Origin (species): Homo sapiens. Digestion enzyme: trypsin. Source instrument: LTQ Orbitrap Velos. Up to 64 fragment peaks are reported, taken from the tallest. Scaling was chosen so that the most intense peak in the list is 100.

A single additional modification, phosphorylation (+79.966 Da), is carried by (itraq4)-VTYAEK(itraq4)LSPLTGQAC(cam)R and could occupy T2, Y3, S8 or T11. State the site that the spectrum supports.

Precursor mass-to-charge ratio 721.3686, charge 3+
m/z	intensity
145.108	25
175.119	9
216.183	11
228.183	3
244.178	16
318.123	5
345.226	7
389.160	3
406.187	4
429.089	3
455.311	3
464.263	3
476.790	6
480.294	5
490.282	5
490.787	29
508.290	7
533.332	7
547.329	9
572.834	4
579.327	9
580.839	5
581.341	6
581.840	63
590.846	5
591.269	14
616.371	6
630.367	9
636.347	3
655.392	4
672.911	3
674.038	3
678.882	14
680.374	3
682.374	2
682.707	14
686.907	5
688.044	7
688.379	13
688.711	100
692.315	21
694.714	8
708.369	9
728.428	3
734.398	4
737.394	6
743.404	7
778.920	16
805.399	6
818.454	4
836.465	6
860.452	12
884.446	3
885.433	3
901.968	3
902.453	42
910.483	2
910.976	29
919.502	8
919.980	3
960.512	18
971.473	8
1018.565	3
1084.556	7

Evidence: y6+ at 692.315, y7+ at 805.399 and y8+ at 902.453. Fits S8. Does not fit T11. S8, not Y3, is consistent with b6++ at 490.787, b4+ at 579.327 and b5+ at 708.369. ion(s): b6++ at 490.787, b4+ at 579.327 and b5+ at 708.369 | fits: S8 | does not fit: T2. Result: site S8, (itraq4)-VTYAEK(itraq4)LS(ph)PLTGQAC(cam)R.

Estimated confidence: 0.99
Fragment assignments:
175.119  y1+
406.187  y3+
591.269  y5+
692.315  y6+
805.399  y7+
902.453  y8+
244.178  b1+
345.226  b2+
508.290  b3+
579.327  b4+
708.369  b5+
490.787  b6++
547.329  b7++
318.123  y2-NH3+
389.160  y3-NH3+
884.446  y8-H2O+
885.433  y8-NH3+
971.473  y9-H3PO4+
1084.556  y10-H3PO4+
678.882  y11-H3PO4++
743.404  y12-H3PO4++
778.920  y13-H3PO4++
860.452  y14-H3PO4++
910.976  y15-H3PO4++
490.282  b3-H2O+
581.840  b8-H3PO4++
630.367  b9-H3PO4++
686.907  b10-H3PO4++
216.183  a1+
480.294  a3+
680.374  a5+
688.711  precursor-H3PO4+++
636.347  internal YAEK(itraq4)
145.108  whole tag